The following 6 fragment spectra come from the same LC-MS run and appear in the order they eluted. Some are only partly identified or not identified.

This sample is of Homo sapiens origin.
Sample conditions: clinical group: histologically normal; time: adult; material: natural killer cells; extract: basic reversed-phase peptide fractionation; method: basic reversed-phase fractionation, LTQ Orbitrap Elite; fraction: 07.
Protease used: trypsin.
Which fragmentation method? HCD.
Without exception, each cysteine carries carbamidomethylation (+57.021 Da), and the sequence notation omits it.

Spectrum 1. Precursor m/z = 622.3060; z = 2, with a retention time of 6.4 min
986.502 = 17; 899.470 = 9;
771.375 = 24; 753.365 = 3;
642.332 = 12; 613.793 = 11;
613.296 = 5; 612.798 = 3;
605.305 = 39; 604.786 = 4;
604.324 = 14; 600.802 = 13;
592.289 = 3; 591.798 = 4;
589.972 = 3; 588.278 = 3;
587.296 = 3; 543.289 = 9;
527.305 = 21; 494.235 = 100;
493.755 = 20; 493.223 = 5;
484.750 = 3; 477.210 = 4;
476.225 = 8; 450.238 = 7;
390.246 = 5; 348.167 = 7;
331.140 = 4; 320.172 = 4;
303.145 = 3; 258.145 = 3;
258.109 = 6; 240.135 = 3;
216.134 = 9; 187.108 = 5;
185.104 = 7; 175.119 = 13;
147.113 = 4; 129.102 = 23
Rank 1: (carb)-DVSKEDHSKR (99%)
Backbone bonds with an ion: 8 of 9
Protein's organism: Homo sapiens
Marked peaks: {"y1": 175.119, "b2": 258.109, "y3": 390.246, "y7++": 450.238, "y8-H2O++": 484.750, "y8++": 493.755, "y4": 527.305, "y9++": 543.289, "prec-H2O++": 613.296, "prec-NH3++": 613.793, "y5": 642.332, "y6-H2O": 753.365, "y6": 771.375, "y7": 899.470, "y8": 986.502}

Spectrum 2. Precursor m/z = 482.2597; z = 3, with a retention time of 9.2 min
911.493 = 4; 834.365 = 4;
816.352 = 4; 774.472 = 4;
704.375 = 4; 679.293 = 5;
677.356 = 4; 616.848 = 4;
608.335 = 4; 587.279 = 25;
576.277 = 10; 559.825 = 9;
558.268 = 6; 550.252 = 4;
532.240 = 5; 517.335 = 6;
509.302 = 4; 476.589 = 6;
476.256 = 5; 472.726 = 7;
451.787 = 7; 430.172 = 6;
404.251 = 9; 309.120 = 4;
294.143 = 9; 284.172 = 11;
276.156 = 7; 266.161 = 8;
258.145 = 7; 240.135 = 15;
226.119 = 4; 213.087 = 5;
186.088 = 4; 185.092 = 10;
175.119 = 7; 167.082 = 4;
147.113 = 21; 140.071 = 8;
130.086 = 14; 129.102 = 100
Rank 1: (pyro)-QTNTDKEKIKEK (99%)
Backbone bonds with an ion: 9 of 11
Protein's organism: Homo sapiens
Marked peaks: {"y1-H2O": 129.102, "y1-NH3": 130.086, "y1": 147.113, "a2": 185.092, "b2": 213.087, "y2-H2O": 258.145, "y2": 276.156, "b3-H2O": 309.120, "y3": 404.251, "y7++": 451.787, "prec-H2O+++": 476.256, "prec-NH3+++": 476.589, "y8++": 509.302, "y4": 517.335, "y9++": 559.825, "y10-NH3++": 608.335, "y10++": 616.848, "y6": 774.472}

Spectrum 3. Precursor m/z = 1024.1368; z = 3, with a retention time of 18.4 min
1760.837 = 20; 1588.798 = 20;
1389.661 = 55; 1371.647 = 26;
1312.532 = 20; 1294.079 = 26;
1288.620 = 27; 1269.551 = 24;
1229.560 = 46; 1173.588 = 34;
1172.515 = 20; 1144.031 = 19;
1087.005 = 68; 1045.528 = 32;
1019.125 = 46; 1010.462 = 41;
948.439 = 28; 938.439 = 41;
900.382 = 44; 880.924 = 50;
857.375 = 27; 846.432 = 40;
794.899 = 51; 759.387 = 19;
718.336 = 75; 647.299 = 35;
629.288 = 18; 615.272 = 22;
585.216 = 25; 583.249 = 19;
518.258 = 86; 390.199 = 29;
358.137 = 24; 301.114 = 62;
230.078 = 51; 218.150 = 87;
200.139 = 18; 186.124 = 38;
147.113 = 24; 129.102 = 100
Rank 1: (ac)-ADAGKEGNNPAENGDAKTDQAQKAEGAGDAK (90%)
Backbone bonds with an ion: 14 of 30
Protein's organism: Homo sapiens
Marked peaks: {"y1-H2O": 129.102, "y1": 147.113, "int. GK": 186.124, "y2-H2O": 200.139, "y2": 218.150, "int. EGN": 301.114, "int. NGDA": 358.137, "y4": 390.199, "y6": 518.258, "y7-H2O": 629.288, "y7": 647.299, "y8": 718.336, "y15++": 759.387, "y16++": 794.899, "y9": 846.432, "y18++": 880.924, "y11": 1045.528, "y12": 1173.588, "y13": 1288.620, "y14-H2O": 1371.647, "y14": 1389.661, "y16": 1588.798, "y18": 1760.837}

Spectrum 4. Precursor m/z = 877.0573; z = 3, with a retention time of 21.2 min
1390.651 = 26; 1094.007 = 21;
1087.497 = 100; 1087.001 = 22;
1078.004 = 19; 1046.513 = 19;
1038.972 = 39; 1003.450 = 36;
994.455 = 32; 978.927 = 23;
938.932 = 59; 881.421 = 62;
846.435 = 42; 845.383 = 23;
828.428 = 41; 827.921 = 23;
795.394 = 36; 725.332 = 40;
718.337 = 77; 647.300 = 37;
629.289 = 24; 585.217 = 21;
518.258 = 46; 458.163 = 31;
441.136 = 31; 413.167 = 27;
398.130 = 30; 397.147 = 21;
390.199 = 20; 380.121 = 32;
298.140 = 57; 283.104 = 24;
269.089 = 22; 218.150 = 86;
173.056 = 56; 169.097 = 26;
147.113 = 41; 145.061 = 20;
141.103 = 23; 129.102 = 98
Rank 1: (carb)-EGNNPAENGDAKTDQAQKAEGAGDAK (90%)
Backbone bonds with an ion: 9 of 25
Protein's organism: Homo sapiens
Marked peaks: {"y1-H2O": 129.102, "a1": 145.061, "y1": 147.113, "b1": 173.056, "y2": 218.150, "int. PAE": 298.140, "y4": 390.199, "b4-NH3": 441.136, "b4": 458.163, "y6": 518.258, "y7-H2O": 629.289, "y7": 647.300, "y8": 718.337, "y9-H2O": 828.428, "y9": 846.435, "y22-NH3++": 1078.004}

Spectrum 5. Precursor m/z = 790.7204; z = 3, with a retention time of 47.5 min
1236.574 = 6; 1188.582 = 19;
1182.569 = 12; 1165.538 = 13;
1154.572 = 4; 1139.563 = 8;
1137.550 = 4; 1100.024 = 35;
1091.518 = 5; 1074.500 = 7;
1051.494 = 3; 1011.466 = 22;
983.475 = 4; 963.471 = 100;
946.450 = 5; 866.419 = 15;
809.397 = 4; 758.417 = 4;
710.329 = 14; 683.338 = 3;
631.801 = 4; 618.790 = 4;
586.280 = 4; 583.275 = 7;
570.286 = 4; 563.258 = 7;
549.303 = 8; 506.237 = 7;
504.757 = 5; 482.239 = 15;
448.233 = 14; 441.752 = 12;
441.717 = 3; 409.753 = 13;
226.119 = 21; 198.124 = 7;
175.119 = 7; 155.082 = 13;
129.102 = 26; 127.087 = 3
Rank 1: (carb)-KPCNRPSGLEPQPGVFDCLR (99%)
Backbone bonds with an ion: 10 of 19
Protein's organism: Homo sapiens
Marked peaks: {"int. PG-CO": 127.087, "int. PG": 155.082, "y1": 175.119, "int. PQ-CO": 198.124, "int. PQ": 226.119, "y3": 448.233, "y8++": 482.239, "y4": 563.258, "b10-NH3++": 583.275, "y10-NH3++": 586.280, "b11-NH3++": 631.801, "y5": 710.329, "y6": 809.397, "y7": 866.419, "y8-NH3": 946.450, "y8": 963.471, "y18++": 1051.494, "y9-NH3": 1074.500, "y19++": 1100.024, "a10": 1154.572, "b10-NH3": 1165.538, "b10": 1182.569, "y10": 1188.582}

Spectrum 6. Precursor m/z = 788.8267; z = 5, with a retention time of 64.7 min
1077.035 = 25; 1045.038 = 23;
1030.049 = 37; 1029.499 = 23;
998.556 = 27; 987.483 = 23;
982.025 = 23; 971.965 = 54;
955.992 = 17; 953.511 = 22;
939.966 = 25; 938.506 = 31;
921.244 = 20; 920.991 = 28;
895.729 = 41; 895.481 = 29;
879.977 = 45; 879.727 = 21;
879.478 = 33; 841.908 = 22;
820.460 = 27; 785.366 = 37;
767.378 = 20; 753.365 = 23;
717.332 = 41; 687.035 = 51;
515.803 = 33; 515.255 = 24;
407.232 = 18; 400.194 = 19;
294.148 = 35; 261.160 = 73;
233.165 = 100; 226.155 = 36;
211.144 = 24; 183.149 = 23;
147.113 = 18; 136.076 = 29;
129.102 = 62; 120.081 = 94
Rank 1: IFTPLLHQIELEKPKPIPYIYGSRGPTEADELM(ox)K (60%)
Marked peaks: {"immonium F": 120.081, "y1-H2O": 129.102, "immonium Y": 136.076, "y1": 147.113, "a2": 233.165, "b2": 261.160, "y2": 294.148, "y3": 407.232, "y14-CH4SO++": 753.365, "y14++": 785.366, "y15++": 841.908, "y17-CH4SO++": 939.966, "y17++": 971.965, "y19-CH4SO++": 1045.038, "y19++": 1077.035}